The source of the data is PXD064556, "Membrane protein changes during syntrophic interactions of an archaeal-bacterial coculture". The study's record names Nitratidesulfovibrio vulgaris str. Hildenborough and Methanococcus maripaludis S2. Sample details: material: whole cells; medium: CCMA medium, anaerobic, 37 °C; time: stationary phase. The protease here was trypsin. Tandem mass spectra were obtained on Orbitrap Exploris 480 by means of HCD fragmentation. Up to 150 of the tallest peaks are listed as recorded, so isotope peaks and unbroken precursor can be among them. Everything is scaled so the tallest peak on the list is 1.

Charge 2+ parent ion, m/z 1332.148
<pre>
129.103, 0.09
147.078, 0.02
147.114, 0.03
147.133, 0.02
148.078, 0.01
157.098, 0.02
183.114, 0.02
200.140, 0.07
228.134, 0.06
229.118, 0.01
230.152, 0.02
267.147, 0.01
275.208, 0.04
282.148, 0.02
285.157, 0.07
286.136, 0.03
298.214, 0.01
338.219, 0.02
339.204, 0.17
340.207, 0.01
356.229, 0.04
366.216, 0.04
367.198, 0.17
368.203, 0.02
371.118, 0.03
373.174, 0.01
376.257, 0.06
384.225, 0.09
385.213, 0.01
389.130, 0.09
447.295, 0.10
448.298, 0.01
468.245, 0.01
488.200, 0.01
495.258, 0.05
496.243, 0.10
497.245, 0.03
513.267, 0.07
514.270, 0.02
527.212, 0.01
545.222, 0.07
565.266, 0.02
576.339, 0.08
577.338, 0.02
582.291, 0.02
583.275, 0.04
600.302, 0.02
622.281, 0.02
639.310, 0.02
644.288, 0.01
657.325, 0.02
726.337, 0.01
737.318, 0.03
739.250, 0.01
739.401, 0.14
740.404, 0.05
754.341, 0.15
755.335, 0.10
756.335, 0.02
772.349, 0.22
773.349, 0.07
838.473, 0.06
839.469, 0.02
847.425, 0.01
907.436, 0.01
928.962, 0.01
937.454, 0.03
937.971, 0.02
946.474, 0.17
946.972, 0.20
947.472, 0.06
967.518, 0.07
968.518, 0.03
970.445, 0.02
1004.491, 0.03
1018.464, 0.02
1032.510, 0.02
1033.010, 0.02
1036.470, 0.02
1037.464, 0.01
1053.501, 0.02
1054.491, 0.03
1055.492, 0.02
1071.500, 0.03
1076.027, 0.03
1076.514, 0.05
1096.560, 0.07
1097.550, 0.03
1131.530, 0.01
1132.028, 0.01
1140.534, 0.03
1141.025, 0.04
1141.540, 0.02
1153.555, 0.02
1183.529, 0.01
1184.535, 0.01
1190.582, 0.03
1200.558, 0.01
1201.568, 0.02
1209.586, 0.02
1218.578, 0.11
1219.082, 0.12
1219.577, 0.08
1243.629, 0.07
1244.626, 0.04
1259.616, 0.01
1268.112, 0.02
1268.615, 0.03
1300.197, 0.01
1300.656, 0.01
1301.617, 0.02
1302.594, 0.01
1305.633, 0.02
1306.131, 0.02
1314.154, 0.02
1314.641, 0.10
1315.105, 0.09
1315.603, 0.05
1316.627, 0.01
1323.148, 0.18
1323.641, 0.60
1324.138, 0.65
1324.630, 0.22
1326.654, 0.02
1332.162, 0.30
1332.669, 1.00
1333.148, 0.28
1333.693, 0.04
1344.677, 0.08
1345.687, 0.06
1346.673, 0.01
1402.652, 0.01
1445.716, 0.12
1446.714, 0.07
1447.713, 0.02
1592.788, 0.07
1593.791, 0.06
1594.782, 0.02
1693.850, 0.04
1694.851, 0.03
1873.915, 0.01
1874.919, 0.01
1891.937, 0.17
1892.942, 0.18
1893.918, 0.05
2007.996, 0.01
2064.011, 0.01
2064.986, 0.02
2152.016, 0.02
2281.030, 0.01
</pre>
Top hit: QVGVESGDPTTFTTFEEVYEATKK [near certain, 99%]
PTMs: none; Calculated monoisotopic mass: 2662.2650 Da; Matched intensity: 66%; Backbone bonds with an ion: 22 of 23; Organism: Nitratidesulfovibrio vulgaris; Order taken from the database: P9-T10
Fragment assignments:
129.103: y1-H2O+
147.114: y1+
157.098: internal VG
200.140: a2+
228.134: b2+
229.118: internal VE
230.152: internal TK
267.147: b3-H2O+
275.208: y2+
285.157: b3+
356.229: a4+
366.216: b4-H2O+
367.198: b4-NH3+
368.203: b4-NH3+ M+1
373.174: internal GVES
376.257: y3+
384.225: b4+
385.213: internal VGVE
389.130: internal ESGD
447.295: y4+
448.298: y4+ M+1
495.258: b5-H2O+
496.243: b5-NH3+
497.245: internal FTTF
513.267: b5+
514.270: b5+ M+1
576.339: y5+
577.338: y5+ M+1
582.291: b6-H2O+
583.275: b6-NH3+
600.302: b6+
639.310: b7-H2O+
657.325: b7+
739.401: y6+
740.404: y6+ M+1
754.341: b8-H2O+
772.349: b8+
773.349: b8+ M+1
838.473: y7+
839.469: y7+ M+1
847.425: y14++
937.454: y16-H2O++
937.971: y16-NH3++
946.474: y16++
946.972: y16++ M+1
947.472: y16++ M+2
967.518: y8+
968.518: y8+ M+1
970.445: b10+
1032.510: y18++
1033.010: y18++ M+1
1053.501: b11-H2O+
1071.500: b11+
1076.027: y19++
1096.560: y9+
1131.530: y20-H2O++
1132.028: y20-H2O++ M+1
1140.534: y20++
1200.558: b12-H2O+
1201.568: b12-H2O+ M+1
1209.586: y22-H2O++
1218.578: b12+
1219.577: b12+ M+1
1243.629: y10+
1244.626: y10+ M+1
1259.616: y23-NH3++
1268.112: y23++
1268.615: y23++ M+1
1301.617: b13-H2O+
1302.594: b13-NH3+
1323.148: precursor-H2O++
1323.641: precursor-NH3++
1324.138: precursor-NH3++ M+1
1324.630: precursor-NH3++ M+2
1326.654: y11-H2O+
1344.677: y11+
1345.687: y11+ M+1
1402.652: b14-H2O+
1445.716: y12+
1446.714: y12+ M+1
1447.713: y12+ M+2
1592.788: y13+
1593.791: y13+ M+1
1594.782: y13+ M+2
1693.850: y14+
1694.851: y14+ M+1
1873.915: y16-H2O+
1874.919: y16-H2O+ M+1
1891.937: y16+
1892.942: y16+ M+1
2064.011: y18+